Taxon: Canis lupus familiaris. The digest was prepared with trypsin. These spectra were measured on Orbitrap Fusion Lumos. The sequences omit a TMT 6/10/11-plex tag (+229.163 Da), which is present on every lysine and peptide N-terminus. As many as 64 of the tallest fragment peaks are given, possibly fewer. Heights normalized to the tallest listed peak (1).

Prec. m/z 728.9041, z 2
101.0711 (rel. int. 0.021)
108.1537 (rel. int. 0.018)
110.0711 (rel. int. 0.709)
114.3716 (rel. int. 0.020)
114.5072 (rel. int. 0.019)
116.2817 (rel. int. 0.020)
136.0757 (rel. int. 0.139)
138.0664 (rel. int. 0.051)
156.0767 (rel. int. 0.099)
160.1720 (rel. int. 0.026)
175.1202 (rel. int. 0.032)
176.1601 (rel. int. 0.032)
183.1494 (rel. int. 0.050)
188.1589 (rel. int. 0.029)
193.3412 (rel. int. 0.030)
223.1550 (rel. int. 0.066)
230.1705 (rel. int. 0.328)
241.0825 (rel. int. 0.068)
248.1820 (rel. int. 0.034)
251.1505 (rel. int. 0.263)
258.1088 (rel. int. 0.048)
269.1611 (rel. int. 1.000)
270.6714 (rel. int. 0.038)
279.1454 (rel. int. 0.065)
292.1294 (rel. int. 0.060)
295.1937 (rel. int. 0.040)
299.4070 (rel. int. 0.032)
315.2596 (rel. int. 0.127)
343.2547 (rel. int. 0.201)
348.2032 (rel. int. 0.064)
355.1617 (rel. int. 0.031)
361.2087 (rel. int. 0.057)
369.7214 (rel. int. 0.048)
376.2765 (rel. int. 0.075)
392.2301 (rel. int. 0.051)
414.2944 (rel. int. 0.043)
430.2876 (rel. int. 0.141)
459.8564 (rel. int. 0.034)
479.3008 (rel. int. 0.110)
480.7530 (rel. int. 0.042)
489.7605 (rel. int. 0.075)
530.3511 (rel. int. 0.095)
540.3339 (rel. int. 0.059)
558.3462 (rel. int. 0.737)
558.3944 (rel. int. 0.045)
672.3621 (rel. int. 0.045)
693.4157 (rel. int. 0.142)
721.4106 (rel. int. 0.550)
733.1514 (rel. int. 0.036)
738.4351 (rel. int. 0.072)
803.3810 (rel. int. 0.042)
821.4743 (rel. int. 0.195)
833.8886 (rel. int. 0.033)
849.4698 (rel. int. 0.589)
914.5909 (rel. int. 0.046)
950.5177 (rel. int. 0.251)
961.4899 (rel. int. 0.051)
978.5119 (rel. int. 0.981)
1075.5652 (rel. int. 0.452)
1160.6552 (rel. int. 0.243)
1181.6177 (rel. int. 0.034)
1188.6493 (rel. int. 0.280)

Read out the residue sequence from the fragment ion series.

At charge 2+, a precursor m/z of 728.9041 gives a neutral mass of 1455.794 Da.

In the b series, reading runs from the N-terminus and begins at a proton (1.007):
b1 343.2547: +342.2474 = L/I with the terminal +229.16
b2 430.2876: +87.0329 = S
b3 558.3462: +128.0586 = Q
b4 721.4106: +163.0644 = Y
b5 849.4698: +128.0592 = Q
b6 978.5119: +129.0421 = E
b7 1075.5652: +97.0533 = P
b8 1188.6493: +113.0841 = L/I
Taking water and the last b ion from MH+ leaves 250.14 = possibly H + L/I (order not shown)

Combined: LSQYQEPL[250.14 Da]. These steps give only the mass of each gap. Any L could be I.

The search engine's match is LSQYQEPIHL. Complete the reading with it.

HL weighs 250.143, for the gap of 250.14.
The peptide's calculated mass is 1455.792 Da.

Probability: 99%
Assigned peaks: immonium Q = 101.0711, immonium H = 110.0711, immonium Y = 136.0757, whole tag = 230.1705, y2-18 = 251.1505, internal QE = 258.1088, y2 = 269.1611, internal QY = 292.1294, a1 = 315.2596, b1 = 343.2547, internal PIH = 348.2032, internal QEP = 355.1617, b2 = 430.2876, y4 = 479.3008, a3 = 530.3511, b3-18 = 540.3339, b3 = 558.3462, a4 = 693.4157, b4 = 721.4106, a5 = 821.4743, b5 = 849.4698, a6 = 950.5177, b6-17 = 961.4899, b6 = 978.5119, b7 = 1075.5652, a8 = 1160.6552, b8 = 1188.6493